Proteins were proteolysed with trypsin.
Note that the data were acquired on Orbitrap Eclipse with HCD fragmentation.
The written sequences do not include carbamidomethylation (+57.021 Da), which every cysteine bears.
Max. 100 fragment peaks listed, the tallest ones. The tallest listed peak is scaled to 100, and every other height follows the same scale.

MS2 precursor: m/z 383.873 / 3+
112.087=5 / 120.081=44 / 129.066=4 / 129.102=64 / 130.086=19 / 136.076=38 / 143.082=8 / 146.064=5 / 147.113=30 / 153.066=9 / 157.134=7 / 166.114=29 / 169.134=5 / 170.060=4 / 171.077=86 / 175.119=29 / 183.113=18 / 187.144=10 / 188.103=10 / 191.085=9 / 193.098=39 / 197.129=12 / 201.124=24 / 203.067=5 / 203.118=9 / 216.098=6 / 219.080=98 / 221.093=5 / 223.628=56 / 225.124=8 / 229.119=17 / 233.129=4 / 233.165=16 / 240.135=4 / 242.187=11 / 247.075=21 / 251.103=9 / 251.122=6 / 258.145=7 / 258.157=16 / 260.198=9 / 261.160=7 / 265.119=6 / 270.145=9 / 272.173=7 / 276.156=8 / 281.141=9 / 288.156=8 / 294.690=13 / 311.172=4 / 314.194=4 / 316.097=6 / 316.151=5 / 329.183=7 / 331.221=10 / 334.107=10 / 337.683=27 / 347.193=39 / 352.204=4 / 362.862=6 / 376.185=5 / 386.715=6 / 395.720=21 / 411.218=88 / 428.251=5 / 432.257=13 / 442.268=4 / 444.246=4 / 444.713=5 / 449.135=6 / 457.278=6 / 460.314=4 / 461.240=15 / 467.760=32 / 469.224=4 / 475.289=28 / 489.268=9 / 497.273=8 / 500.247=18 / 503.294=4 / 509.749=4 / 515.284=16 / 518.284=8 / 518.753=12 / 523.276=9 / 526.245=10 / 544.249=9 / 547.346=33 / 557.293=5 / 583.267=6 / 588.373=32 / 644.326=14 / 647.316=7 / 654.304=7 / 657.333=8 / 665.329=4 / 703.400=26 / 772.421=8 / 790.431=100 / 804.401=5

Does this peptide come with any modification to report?
The answer is no.

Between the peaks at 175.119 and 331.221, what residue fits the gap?
Gap: 156.102 | Match: arginine (R) | Residue mass: 156.101

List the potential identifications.
NTLFLDDRR, probability 0.99

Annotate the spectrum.
175.119 (y1), 331.221 (y2), 166.114 (y2^2), 223.628 (y3^2), 281.141 (y4^2), 337.683 (y5^2), 411.218 (y6^2), 467.760 (y7^2), 518.284 (y8^2), 216.098 (b2), 329.183 (b3), 314.194 (y2-17), 544.249 (y4-17), 657.333 (y5-17), 804.401 (y6-17), 311.172 (b3-18), 188.103 (a2), 376.185 (internal-FLD), 500.247 (internal-LDDR), 112.087 (R-17 immonium), 120.081 (F immonium)
Another precursor seems to contribute: LDMSDLKAEK/3 at m/z 383.87, with 147.113 (y1), 229.119 (b2), 276.156 (y2), 347.193 (y3), 475.289 (y4), 588.373 (y5), 703.400 (y6), 790.431 (y7)